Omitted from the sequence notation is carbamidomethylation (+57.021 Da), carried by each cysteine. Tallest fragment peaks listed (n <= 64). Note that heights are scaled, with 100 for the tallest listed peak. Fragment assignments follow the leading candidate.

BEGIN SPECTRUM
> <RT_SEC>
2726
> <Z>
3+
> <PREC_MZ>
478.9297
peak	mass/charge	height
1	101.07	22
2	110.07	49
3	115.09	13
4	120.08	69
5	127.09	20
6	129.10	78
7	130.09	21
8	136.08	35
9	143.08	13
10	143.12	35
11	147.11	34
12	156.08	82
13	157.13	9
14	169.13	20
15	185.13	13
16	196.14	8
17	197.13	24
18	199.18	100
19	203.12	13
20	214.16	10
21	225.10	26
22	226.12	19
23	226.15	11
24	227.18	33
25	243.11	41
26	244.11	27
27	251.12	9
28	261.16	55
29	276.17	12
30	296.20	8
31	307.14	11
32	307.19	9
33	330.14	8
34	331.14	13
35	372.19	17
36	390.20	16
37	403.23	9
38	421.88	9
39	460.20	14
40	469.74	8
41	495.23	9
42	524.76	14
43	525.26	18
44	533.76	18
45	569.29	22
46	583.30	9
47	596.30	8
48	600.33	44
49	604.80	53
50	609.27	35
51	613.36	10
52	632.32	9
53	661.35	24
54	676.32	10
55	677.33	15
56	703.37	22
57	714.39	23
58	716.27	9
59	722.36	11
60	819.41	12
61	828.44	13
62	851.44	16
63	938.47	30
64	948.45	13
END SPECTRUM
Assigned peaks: y1 +K 147.11; y2 +N 261.16; y3 +E 390.20; y5 +PI 600.33; y6 +N 714.39; y7 +H 851.44; y8 +S 938.47; y8²⁺ 469.74; y9²⁺ +Q 533.76; y10²⁺ +A 569.29; y11²⁺ +A 604.80; y12²⁺ +L 661.35; b2 +IL 227.18; y1-H2O 129.10; y1-NH3 130.09; y3-H2O 372.19; y9-H2O²⁺ 524.76; y9-NH3²⁺ 525.26; y11-NH3²⁺ 596.30; a2 199.18; internal-AA-CO 115.09; internal-AA 143.08; internal-LA-CO 157.13; internal-LA 185.13; internal-SH 225.10; Q immonium 101.07; H immonium 110.07
Best candidate: ILAAQSHNPIENK, 99%
PTMs: none; Formula: C62H103N19O20; Calculated mass: 1433.7627 Da; Cleavages seen: 11 of 12; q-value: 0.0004; Termini: one end was not made by the enzyme

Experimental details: Proteins were cut into peptides with trypsin. Precursors were fragmented using HCD.